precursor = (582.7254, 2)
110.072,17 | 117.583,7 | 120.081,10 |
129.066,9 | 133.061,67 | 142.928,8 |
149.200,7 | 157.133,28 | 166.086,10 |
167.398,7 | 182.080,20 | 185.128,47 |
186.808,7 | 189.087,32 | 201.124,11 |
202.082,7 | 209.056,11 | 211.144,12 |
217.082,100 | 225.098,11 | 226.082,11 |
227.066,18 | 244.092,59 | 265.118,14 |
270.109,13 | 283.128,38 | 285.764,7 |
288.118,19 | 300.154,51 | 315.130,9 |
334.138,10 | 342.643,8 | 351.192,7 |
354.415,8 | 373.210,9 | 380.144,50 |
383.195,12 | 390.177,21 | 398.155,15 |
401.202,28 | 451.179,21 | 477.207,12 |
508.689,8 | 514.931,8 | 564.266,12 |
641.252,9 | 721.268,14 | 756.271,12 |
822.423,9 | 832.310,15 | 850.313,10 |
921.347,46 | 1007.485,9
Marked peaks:
166.086: y1
390.177: y3
477.207: y4
721.268: y6
850.313: y7
921.347: y8
244.092: b2
315.130: b3
832.310: y7-18
226.082: b2-18
227.066: b2-17
110.072: imm H
120.081: imm F
Proposed sequence: DQAEDESHSF
P(correct): 99%
Close rivals: nothing close
Theoretical neutral mass: 1163.4367 Da
Precursor mass error: -0.4 ppm
Cleavages seen: 6 of 9
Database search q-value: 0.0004
From protein: Ephrin type-B receptor 6 (EPHB6, O15197)
Residues: 527-536
Protein's organism: Homo sapiens

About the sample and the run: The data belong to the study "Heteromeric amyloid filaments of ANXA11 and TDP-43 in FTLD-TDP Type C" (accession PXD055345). Species of origin: Homo sapiens. The sample: material: prefrontal cortex, sarkosyl-insoluble filament extract; clinical group: FTLD-TDP type C; extract: sarkosyl-insoluble, chymotrypsin digest; fraction: 5. The digest was prepared with chymotrypsin. Fragmentation was carried out by HCD, with Q Exactive Plus as the instrument.